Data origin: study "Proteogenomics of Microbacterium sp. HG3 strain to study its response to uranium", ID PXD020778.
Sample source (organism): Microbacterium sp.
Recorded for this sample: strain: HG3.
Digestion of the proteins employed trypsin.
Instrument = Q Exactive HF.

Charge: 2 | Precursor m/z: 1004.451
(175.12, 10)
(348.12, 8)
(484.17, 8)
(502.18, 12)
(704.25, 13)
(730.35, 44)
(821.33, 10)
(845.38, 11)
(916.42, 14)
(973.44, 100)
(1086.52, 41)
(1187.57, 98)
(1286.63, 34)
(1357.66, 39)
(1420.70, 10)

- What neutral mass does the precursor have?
  2006.887 Da = 2 × (m/z − 1.00728).

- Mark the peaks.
    175.12 y1
  348.12 internal SEM
  502.18 b5-H2O
  704.25 b7-H2O
  730.35 y6
  821.33 b8
  845.38 y7
  916.42 y8
  973.44 y9
  1086.52 y10
  1187.57 y11
  1286.63 y12
  1357.66 y13

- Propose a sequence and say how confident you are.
  TDSSEMAVTIGADGFSYTR
Match probability: 0.99
Next best: -

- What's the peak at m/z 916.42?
  mz=916.42; ion=y8; description=the last 8 residues (ADGFSYTR), charge 1+

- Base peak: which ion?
  The peak at m/z 973.44 belongs to y9, i.e. the last 9 residues (GADGFSYTR), charge 1+.

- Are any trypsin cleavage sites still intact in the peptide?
  None present.

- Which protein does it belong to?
  3,4-dihydroxyphenylacetate 2,3-dioxygenase (RSA3_09690, A0A147F7E0, Microbacterium testaceum), residues 348 to 366 (shared; other genes: 1).